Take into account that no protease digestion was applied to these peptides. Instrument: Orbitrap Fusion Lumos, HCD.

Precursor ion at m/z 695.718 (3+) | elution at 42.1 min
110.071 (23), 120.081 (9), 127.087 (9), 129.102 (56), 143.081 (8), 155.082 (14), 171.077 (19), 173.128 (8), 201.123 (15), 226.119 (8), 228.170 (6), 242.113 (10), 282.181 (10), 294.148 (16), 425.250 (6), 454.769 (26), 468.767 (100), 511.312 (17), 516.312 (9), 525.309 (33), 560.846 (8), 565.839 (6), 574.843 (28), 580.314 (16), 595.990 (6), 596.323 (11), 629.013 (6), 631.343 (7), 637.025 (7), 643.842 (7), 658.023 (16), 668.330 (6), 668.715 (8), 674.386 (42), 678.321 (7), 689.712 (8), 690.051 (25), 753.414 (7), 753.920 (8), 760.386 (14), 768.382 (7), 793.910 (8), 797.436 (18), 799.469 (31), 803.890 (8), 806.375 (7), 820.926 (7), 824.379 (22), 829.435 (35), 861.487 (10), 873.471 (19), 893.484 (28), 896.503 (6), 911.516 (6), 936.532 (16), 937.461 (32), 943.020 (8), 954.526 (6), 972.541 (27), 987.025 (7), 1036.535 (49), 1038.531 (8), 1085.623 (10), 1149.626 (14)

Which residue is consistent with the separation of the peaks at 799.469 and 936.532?
With a residue mass of 137.059, histidine (H) matches the gap of 137.063.

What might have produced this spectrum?
LSVKAQTAHIVLEDGTKM(+15.99)K 0.99

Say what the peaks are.
294.148 y2, 580.314 y5, 824.379 y7, 937.461 y8, 1036.535 y9, 1149.626 y10, 643.842 y11^2+, 793.910 y14^2+, 829.435 y15^2+, 893.484 y16^2+, 595.990 y16^3+, 943.020 y17^2+, 629.013 y17^3+, 658.023 y18^3+, 201.123 b2, 799.469 b8, 936.532 b9, 468.767 b9^2+, 525.309 b10^2+, 574.843 b11^2+, 753.414 b14^2+, 896.503 b17^2+, 129.102 y1-H2O, 516.312 y5-CH4SO, 631.343 y6-CH4SO, 678.321 y6-NH3, 760.386 y7-CH4SO, 806.375 y7-H2O, 873.471 y8-CH4SO, 972.541 y9-CH4SO, 1085.623 y10-CH4SO, 797.436 y15-CH4SO^2+, 820.926 y15-NH3^2+, 861.487 y16-CH4SO^2+, 282.181 b3-H2O, 565.839 b11-H2O^2+, 173.128 a2, 674.386 precursor-CH4SO^3+, 689.712 precursor-H2O^3+, 690.051 precursor-NH3^3+, 228.170 int(VK), 110.071 H immonium, 596.323 y16^3+ iso1, 753.920 b14^2+ iso1